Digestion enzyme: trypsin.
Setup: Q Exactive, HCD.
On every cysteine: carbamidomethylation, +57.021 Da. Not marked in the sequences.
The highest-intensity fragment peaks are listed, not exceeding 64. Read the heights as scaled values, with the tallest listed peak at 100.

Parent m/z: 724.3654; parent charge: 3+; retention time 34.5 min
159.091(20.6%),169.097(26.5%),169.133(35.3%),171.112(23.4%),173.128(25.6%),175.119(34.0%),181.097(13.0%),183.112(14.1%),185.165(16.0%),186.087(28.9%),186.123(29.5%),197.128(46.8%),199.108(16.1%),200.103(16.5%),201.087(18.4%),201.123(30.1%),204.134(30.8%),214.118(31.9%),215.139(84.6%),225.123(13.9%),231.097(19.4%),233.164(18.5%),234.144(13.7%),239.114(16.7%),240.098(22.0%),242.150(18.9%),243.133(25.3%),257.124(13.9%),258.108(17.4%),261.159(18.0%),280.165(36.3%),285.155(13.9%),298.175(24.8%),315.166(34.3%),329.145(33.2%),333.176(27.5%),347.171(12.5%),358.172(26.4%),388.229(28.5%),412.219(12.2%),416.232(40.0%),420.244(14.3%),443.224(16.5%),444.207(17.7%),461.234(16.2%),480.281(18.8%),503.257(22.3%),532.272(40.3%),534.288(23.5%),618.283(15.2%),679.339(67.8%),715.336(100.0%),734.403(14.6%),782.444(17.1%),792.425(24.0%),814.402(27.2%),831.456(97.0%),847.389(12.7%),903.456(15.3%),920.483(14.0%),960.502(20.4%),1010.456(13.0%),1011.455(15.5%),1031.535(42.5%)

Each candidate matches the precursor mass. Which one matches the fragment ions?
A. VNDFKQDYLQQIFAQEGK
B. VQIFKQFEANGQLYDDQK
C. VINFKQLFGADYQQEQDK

Option A: VNDFKQDYLQQIFAQEGK. Matched b and y ions by option: 11 for A, 0 for B and 0 for C.

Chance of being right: 99%
Ions assigned: 204.134 -> y2 | 333.176 -> y3 | 461.234 -> y4 | 532.272 -> y5 | 679.339 -> y6 | 792.425 -> y7 | 920.483 -> y8 | 214.118 -> b2 | 329.145 -> b3 | 847.389 -> b7 | 1010.456 -> b8 | 315.166 -> y3-H2O | 443.224 -> y4-H2O | 444.207 -> y4-NH3 | 903.456 -> y8-NH3 | 715.336 -> b6-NH3 | 358.172 -> b6-NH3²⁺ | 186.123 -> a2 | 347.171 -> int FAQ | 1011.455 -> b8 M+1